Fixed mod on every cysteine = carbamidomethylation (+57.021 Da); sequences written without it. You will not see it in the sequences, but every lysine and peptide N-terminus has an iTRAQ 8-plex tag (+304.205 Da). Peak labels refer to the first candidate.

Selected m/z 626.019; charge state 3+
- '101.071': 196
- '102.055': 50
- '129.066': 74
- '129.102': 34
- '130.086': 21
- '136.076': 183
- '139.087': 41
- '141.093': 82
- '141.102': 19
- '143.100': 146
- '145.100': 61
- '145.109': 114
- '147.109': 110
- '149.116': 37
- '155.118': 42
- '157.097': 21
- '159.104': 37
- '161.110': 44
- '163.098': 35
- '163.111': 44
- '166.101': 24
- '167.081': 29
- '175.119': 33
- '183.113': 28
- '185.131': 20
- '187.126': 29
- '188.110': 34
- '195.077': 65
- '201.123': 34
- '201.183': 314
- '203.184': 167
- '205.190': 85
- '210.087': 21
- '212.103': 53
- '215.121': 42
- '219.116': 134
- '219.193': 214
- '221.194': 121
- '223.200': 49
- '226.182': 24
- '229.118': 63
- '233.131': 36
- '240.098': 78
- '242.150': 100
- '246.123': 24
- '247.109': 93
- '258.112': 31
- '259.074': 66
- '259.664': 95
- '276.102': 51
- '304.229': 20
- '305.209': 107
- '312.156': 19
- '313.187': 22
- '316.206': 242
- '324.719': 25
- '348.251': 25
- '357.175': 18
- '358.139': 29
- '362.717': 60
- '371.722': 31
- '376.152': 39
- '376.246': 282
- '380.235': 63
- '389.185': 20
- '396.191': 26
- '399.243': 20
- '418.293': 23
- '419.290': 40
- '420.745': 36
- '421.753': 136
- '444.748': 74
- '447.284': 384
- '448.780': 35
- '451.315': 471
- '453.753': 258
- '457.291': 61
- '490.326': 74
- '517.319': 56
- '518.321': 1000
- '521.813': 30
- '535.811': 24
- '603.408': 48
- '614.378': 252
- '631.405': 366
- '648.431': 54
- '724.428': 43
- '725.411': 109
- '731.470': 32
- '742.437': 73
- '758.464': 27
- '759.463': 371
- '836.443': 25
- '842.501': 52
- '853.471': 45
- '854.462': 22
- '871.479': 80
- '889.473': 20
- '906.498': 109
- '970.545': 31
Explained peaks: 101.071 (Q immonium), 102.055 (E immonium), 136.076 (Y immonium), 201.123 (int. VE-CO), 219.116 (int. M[Oxidation]V-CO), 229.118 (int. VE), 242.150 (int. LQ), 247.109 (int. M[Oxidation]V), 276.102 (int. QM[Oxidation]), 305.209 (intact tag), 313.187 (int. ALQ), 348.251 (a(1)), 357.175 (int. VEQ), 358.139 (int. M[Oxidation]VE-H2O), 371.722 (y(3)^2), 376.152 (int. M[Oxidation]VE), 376.246 (b(1)), 389.185 (int. LQM[Oxidation]), 419.290 (a(2)), 447.284 (b(2)), 451.315 (y(1)), 490.326 (a(3)), 518.321 (b(3)), 603.408 (a(4)), 614.378 (y(2)), 631.405 (b(4)), 724.428 (y(3)-H2O), 725.411 (y(3)-NH3), 731.470 (a(5)), 742.437 (y(3)), 759.463 (b(5)), 842.501 (b(6)-CH4SO), 853.471 (y(4)-H2O), 871.479 (y(4)), 889.473 (b(6)-NH3), 906.498 (b(6)), 970.545 (y(5))
Putative peptide: AAALQM[Oxidation]VEQYK
Match probability: 0.99
PTMs: oxidation on M6; Chemical formula: C69[13C]14H138N20[15N]2O24S; Explained intensity: 56%; Bond coverage: 10 of 10; Source protein: Tic22-like protein (MAE_38380, B0JPT6); Species: Microcystis aeruginosa; Neutral mass: 1875.035 Da

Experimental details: The analysed material came from Microcystis aeruginosa. Recorded for this sample: strain: FACHB-905; material: cells; medium: BG-11 with varied phosphorus; time: 7 days; mixed conditions: phosphorus 5.4 mg/L (2 replicates), 0.054 mg/L (3 replicates), 0 mg/L (3 replicates); fraction: SCX fraction 6. Proteins were subjected to digestion with trypsin. These are HCD spectra acquired on Q Exactive HF.